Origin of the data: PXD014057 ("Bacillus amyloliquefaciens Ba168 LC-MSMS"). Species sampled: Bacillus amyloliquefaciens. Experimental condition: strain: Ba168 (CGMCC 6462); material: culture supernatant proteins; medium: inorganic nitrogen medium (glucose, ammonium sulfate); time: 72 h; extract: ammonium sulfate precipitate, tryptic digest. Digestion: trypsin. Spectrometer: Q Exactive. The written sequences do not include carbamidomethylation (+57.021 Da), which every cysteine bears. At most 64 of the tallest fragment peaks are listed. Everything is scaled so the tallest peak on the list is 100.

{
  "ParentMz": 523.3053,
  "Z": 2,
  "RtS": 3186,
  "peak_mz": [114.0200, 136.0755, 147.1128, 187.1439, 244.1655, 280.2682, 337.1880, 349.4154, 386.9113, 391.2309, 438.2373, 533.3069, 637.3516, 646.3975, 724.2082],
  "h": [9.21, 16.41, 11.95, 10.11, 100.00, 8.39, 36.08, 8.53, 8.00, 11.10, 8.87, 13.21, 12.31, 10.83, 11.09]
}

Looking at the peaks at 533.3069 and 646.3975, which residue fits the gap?
A difference of 113.0906 is observed; it matches leucine or isoleucine (L/I), residue mass 113.0841.

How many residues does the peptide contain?
Its length is 10 residues.

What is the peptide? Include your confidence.
QGTILAAFPK - confident

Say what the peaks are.
244.1655 → y2
533.3069 → y5
147.1128 → y1
391.2309 → y3
646.3975 → y6

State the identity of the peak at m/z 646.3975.
Identity of m/z 646.3975: y6 - the last 6 residues (LAAFPK), charge 1+.

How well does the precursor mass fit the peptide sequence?
The error is -0.7 ppm relative to the theoretical m/z of 523.3057.

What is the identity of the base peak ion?
The ion observed at m/z 244.1655 is y2. It represents the last 2 residues (PK), charge 1+.

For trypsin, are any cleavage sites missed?
Missed cleavages: none.